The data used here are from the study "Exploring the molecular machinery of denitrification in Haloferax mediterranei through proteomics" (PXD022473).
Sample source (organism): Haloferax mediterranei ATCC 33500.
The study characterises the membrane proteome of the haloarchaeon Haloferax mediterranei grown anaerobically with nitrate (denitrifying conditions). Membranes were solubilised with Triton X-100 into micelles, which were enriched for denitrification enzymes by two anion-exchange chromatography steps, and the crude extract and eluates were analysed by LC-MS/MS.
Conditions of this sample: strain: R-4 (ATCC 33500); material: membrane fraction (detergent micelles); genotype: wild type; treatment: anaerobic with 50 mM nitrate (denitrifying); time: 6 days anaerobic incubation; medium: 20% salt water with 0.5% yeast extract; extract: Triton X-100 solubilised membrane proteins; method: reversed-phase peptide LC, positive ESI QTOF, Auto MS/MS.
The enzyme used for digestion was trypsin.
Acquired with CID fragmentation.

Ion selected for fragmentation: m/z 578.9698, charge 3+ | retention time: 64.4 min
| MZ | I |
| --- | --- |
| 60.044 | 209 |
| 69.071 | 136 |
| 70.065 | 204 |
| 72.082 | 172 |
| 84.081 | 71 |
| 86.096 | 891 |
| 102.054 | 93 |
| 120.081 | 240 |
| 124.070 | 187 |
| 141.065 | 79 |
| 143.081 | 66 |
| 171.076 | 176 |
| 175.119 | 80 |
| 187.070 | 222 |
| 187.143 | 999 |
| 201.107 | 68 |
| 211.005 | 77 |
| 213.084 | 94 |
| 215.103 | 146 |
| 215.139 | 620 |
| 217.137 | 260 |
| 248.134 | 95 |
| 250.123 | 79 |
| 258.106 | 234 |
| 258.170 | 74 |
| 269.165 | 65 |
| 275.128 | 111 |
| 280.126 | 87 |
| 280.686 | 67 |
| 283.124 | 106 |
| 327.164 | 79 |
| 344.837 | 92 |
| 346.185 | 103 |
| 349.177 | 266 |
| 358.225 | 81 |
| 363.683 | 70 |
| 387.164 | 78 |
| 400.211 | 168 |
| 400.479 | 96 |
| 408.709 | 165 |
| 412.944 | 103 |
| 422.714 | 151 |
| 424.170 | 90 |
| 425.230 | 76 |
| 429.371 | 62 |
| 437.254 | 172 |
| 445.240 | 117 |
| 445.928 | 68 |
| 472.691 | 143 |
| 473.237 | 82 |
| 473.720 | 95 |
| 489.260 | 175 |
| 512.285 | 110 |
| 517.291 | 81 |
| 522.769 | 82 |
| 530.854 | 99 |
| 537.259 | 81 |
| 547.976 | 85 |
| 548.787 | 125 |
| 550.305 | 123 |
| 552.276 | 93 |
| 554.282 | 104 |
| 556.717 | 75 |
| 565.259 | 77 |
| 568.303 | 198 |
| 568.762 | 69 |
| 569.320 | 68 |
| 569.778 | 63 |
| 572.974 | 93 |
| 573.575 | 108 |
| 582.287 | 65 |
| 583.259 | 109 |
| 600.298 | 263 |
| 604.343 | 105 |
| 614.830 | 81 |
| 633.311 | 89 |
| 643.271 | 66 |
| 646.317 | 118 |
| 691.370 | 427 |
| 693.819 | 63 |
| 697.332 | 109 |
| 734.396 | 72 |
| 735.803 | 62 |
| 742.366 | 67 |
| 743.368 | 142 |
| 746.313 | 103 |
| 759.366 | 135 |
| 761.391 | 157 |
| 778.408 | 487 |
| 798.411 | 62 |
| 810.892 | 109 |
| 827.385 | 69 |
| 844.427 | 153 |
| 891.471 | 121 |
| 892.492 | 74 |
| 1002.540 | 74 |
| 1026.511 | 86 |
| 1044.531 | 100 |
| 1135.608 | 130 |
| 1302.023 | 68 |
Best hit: TIGEAQPFLSSSTLQR (confidence 90%)
Chemical formula: C75H123N21O26; Error: -4.2 ppm; Bond coverage: 7 of 15; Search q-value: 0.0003; Source protein: dolichyl-phosphooligosaccharide-protein glycotransferase (stt3, I3R4Y8); Organism: Haloferax mediterranei; Order not fixed by the main ion series: T1-I2, G3-Q6, P7-F8, S12-Q15
Peak identities: immonium S = 60.044; immonium P = 70.065; immonium L/I = 86.096; immonium E = 102.054; immonium F = 120.081; y1 = 175.119; a2 = 187.143; b2 = 215.139; internal GEA = 258.106; y6 2+ = 346.185; internal PFLS = 445.240; y10 2+ = 568.303; prec-H2O 3+ = 572.974; b6-H2O = 582.287; b6 = 600.298; y5 = 604.343; y6 = 691.370; y7-NH3 = 761.391; y7 = 778.408; b8-NH3 = 827.385; b8 = 844.427; b10-H2O = 1026.511; b10 = 1044.531; y10 = 1135.608